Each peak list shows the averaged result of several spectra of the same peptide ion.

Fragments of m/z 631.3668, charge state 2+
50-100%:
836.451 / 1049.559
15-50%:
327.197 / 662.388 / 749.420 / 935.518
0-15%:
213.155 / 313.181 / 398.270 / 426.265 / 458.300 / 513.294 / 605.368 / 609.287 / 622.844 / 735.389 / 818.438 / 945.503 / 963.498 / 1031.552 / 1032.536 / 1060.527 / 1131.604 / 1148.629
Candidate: IVNVSSGFGLLR (99%)
Mods: none
Molecular formula: C57H96N16O16
Matched intensity: 94%
Cleavages seen: 8 of 11
Order not fixed by the main ion series: G9-R12
Peak assignments: 458.30 (y4), 605.37 (y5), 662.39 (y6), 749.42 (y7), 836.45 (y8), 935.52 (y9), 1049.56 (y10), 1148.63 (y11), 213.16 (b2), 327.20 (b3), 426.27 (b4), 513.29 (b5), 818.44 (y8-H2O), 1031.55 (y10-H2O), 1032.54 (y10-NH3), 1131.60 (y11-NH3), 398.27 (a4), 622.84 (prec-NH3++), 313.18 (internal VNV)

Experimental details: The sample analysed here came from Zea mays. The data were collected using CID fragmentation.